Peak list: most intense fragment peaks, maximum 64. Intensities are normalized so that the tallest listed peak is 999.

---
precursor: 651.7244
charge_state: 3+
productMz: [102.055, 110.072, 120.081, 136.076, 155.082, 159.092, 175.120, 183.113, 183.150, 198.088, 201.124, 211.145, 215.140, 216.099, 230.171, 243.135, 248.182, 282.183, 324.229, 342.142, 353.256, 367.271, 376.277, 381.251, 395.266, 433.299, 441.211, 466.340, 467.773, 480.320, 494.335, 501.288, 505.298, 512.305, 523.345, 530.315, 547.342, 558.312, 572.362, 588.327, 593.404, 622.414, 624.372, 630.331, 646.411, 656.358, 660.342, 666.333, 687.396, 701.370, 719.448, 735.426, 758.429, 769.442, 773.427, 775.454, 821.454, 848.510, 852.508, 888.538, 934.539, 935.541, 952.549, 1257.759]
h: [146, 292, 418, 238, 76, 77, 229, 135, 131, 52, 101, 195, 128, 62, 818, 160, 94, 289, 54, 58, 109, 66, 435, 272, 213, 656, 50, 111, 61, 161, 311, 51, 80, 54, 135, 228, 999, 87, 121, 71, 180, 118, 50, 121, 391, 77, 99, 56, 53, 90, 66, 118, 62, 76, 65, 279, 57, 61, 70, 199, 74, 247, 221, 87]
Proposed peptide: LPLAVVGSNTIIEVNGK[+229.1629]
Reliability: high
Modifications: a TMT 6/10/11-plex tag on K17 | Calculated mass: 1952.1509 Da | Mass error: +0.2 ppm | Matched intensity: 64% | Neutral mass: 1952.151 Da | Residues the ladder does not order: L1-P2, G7-T10
Identified fragments:
y1	376.277
y2	433.299
y3	547.342
y4	646.411
y5	775.454
y6	888.538
b2	211.145
b3	324.229
b4	395.266
b5	494.335
b6	593.404
b10	952.549
y3-NH3	530.315
y5-NH3	758.429
b8-H2O	719.448
b10-H2O	934.539
a2	183.150
a4	367.271
a5	466.340
internal NT-H2O	198.088
internal TI	215.140
internal NT	216.099
internal IE	243.135
internal PLA	282.183
internal PLAV	381.251
internal PLAVV	480.320
imm. E	102.055
intact tag	230.171

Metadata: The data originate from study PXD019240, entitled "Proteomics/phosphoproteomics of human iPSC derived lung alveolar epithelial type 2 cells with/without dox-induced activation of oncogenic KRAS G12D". The sample was prepared from Homo sapiens. Experimental condition: strain: iPSC line with NKX2-1 GFP and SFTPC tdTomato reporters; material: iPSC-derived alveolar epithelial type 2 cells; genotype: doxycycline-inducible KRAS G12D in AAVS1; extract: whole proteome; tmt mix: doxycycline vs vehicle. Protein digestion was performed with trypsin. What were the spectra measured on? Q Exactive HF-X. Fragment m/z values are singly charged equivalents where a charge could be assigned, and as recorded otherwise.